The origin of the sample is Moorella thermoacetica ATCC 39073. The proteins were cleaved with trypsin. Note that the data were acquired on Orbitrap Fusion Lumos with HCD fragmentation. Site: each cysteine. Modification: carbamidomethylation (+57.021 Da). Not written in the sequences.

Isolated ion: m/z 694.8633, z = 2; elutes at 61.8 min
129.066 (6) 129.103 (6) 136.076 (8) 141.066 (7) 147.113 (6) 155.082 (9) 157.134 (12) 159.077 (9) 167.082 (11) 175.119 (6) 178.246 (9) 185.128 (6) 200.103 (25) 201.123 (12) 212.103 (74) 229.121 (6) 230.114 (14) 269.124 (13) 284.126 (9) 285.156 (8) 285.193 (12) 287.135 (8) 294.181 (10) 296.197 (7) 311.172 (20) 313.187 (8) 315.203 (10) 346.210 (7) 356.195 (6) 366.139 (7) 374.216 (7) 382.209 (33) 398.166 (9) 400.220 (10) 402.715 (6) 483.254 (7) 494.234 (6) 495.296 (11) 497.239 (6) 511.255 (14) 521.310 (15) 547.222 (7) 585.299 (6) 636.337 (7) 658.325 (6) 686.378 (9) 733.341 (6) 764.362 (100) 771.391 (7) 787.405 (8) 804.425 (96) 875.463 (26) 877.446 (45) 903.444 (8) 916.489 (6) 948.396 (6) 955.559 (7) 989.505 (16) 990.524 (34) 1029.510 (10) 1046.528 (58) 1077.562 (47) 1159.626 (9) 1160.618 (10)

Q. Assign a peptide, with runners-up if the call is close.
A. ASALGNAPADNLFK
Confidence in the match: 0.99

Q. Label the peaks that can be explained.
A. y1 (147.113), y2 (294.181), y4 (521.310), y5 (636.337), y7 (804.425), y7^2 (402.715), y8 (875.463), y9 (989.505), y10 (1046.528), b2 (159.077), b3 (230.114), b5 (400.220), b7 (585.299), y1-18 (129.103), y7-17 (787.405), y10-17 (1029.510), b2-18 (141.066), b3-18 (212.103), b5-18 (382.209), b6-17 (497.239), internal AL-28 (157.134), internal AL (185.128), internal PAD (284.126), internal LGN (285.156), internal ALGN (356.195), internal PADN (398.166), internal PADNL (511.255), internal PADNLF (658.325)

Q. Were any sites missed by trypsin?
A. No missed sites.

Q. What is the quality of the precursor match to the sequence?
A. From the calculated m/z, 694.8621, an error of +1.8 ppm follows.

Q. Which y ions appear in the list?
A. y1, y2, y4, y5, y7, y8, y9 and y10.